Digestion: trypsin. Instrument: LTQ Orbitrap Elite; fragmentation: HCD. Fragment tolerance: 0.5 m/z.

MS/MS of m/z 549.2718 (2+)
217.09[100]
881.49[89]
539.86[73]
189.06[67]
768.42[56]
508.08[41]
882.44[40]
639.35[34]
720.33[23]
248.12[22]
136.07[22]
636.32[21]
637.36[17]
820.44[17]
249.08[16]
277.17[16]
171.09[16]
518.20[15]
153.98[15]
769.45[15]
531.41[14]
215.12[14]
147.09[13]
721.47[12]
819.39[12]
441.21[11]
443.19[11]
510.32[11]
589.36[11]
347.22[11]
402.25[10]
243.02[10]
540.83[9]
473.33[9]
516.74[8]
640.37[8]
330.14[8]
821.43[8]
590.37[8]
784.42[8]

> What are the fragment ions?
136.07: imm Y | 147.09: y1 | 189.06: a2 | 217.09: b2 | 248.12: y2 | 330.14: b3 | 347.22: y3 | 441.21: b4-H2O or y7 2+ | 510.32: y4 | 539.86: parent-H2O 2+ | 639.35: y5 | 640.37: y5 iso1 | 768.42: y6 | 769.45: y6 iso1 | 881.49: y7 | 882.44: y7 iso1

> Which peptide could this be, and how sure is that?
{"SELEEYVTK": 0.99}

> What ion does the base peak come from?
The annotation at m/z 217.09 is b2, which stands for the first 2 residues (SE), charge 1+.

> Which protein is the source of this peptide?
Threonine--tRNA ligase (thrS, B8I1C9, Ruminiclostridium cellulolyticum), residues 226 to 234.

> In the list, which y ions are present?
y1, y2, y3, y4, y5, y6 and y7.